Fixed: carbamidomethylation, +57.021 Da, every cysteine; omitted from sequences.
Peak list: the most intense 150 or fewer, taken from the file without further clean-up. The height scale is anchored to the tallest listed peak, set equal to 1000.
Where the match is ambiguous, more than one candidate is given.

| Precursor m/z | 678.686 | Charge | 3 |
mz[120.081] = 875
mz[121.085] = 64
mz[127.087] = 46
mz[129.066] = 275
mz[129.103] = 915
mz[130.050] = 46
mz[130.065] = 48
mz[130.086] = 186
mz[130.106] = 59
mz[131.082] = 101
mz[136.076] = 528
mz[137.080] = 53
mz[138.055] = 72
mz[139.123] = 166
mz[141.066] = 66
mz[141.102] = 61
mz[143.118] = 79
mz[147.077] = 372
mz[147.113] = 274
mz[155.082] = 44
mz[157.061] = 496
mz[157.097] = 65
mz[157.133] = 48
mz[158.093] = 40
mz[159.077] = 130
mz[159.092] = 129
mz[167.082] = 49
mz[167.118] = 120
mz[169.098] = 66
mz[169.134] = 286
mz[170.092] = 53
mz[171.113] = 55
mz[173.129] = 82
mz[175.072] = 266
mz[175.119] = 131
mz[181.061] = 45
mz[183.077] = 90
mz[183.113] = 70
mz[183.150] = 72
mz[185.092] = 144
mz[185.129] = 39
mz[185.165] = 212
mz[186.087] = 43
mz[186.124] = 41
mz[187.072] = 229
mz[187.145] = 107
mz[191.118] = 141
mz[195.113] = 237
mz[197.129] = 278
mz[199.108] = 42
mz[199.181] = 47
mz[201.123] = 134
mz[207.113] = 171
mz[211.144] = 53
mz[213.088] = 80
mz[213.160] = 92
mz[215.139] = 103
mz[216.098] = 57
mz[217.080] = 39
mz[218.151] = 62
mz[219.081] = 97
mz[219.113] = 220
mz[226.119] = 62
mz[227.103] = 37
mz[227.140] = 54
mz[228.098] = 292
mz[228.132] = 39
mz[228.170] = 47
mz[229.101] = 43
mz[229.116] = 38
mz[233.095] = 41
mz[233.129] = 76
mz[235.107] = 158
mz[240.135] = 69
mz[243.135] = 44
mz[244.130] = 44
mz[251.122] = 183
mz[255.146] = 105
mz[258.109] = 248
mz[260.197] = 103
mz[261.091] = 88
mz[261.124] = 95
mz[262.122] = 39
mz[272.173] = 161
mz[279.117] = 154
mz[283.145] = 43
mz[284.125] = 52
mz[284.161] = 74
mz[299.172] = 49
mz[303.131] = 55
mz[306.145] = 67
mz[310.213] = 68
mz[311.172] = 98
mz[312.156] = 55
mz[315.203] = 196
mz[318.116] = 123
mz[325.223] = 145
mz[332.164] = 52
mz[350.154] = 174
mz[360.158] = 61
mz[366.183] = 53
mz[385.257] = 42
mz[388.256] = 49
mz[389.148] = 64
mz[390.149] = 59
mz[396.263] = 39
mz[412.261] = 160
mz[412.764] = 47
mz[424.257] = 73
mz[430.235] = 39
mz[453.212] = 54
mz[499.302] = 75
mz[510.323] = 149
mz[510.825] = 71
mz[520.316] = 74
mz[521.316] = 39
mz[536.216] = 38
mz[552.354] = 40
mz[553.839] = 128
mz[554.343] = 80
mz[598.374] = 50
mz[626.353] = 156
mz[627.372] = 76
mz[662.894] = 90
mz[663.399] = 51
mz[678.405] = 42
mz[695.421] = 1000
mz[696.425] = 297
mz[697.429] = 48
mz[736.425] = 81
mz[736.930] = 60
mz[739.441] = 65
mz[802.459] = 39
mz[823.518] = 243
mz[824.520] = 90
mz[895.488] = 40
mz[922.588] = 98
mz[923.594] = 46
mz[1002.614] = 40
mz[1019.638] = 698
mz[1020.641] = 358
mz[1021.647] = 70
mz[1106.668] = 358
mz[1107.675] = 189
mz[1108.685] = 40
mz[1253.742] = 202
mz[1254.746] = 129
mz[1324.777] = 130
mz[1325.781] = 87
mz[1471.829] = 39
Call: SSAGEMFAFSPVKPVNLPR (99%)
Modified residues: none; Monoisotopic mass: 2033.0404 Da; Intensity explained: 49%; Protein match: DUF4139 domain-containing protein (TDE_2671, Q73JA4); Location: 329-347; Species: Treponema denticola; Measured neutral mass: 2033.036 Da
Interpreted peaks:
F immonium 120.081
F immonium iso1 121.085
a_2 147.077
b_2-H2O 157.061
y_1-NH3 158.093
b_2 175.072
y_1 175.119
SAG internal 216.098
b_3-H2O 228.098
b_3-H2O iso1 229.101
y_2-NH3 255.146
AGE internal 258.109
y_2 272.173
SPV internal 284.161
b_4 303.131
AFS internal 306.145
PVN internal 311.172
PVK internal 325.223
FSP internal 332.164
MFA internal 350.154
FAF internal 366.183
y_3 385.257
AGEM internal 389.148
y_7++ 412.261
y_7++ iso1 412.764
PVNL internal 424.257
FAFS internal 453.212
y_4 499.302
y_9++ 510.323
y_9++ iso1 510.825
y_10++ 553.839
y_10++ iso1 554.343
y_5 598.374
y_11++ 627.372
y_12++ 662.894
y_12++ iso1 663.399
y_6 695.421
y_6 iso1 696.425
y_6 iso2 697.429
y_13++ 736.425
y_13++ iso1 736.930
y_7 823.518
y_7 iso1 824.520
y_8 922.588
y_8 iso1 923.594
y_9-NH3 1002.614
y_9 1019.638
y_9 iso1 1020.641
y_9 iso2 1021.647
y_10 1106.668
y_10 iso1 1107.675
y_10 iso2 1108.685
y_11 1253.742
y_11 iso1 1254.746
y_12 1324.777
y_12 iso1 1325.781

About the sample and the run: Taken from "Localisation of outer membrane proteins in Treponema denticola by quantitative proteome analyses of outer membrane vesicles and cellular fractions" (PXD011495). Sample species: Treponema denticola ATCC 35405. Conditions of this sample: strain: ATCC 35405. Protease for the digest: trypsin. The measurements used Q Exactive as the mass spectrometer and HCD for fragmentation.